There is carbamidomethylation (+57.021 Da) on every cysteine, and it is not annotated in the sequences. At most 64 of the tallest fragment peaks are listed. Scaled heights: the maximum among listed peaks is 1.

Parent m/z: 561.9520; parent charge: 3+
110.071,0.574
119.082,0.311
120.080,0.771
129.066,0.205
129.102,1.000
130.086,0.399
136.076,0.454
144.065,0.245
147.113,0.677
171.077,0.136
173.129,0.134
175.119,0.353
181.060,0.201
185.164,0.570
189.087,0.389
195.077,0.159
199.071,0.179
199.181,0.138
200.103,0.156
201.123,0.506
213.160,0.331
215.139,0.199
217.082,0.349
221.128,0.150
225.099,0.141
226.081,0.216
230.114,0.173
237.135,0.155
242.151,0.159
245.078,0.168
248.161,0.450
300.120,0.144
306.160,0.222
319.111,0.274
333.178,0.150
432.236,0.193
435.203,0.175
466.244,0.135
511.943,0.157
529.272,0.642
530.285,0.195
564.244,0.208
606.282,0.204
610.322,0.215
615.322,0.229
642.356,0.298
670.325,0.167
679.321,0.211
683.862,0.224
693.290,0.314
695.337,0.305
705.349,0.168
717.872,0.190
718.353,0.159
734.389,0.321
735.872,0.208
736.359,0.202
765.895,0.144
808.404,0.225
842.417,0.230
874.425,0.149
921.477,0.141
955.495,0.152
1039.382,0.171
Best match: DTTFAQVLKDDTTTK (very high)
Formula: C72H118N18O28 | Error: -1.3 ppm | Bonds covered: 7 of 14 | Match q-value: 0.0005 | Measured neutral mass: 1682.834 Da | Residues the ladder does not order: D1-T2, A5-V7, K9-T13
Fragment ions:
ion	m/z
y1	147.113
y2	248.161
y7	808.404
y8	921.477
y11(2+)	610.322
y12(2+)	683.862
y13(2+)	734.389
b2	217.082
y1-H2O	129.102
y1-NH3	130.086
b2-H2O	199.071
b3-H2O	300.120
a2	189.087
imm(F)	120.080

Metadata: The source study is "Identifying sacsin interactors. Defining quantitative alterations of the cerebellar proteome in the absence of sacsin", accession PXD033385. Species listed for the study: Homo sapiens and Mus musculus. Sample details: strain: C57BL/6; material: cerebellum; genotype: wild type; extract: whole tissue lysate (8 M urea); method: Orbitrap Exploris 480. For digestion, trypsin was used. The data were collected using HCD fragmentation.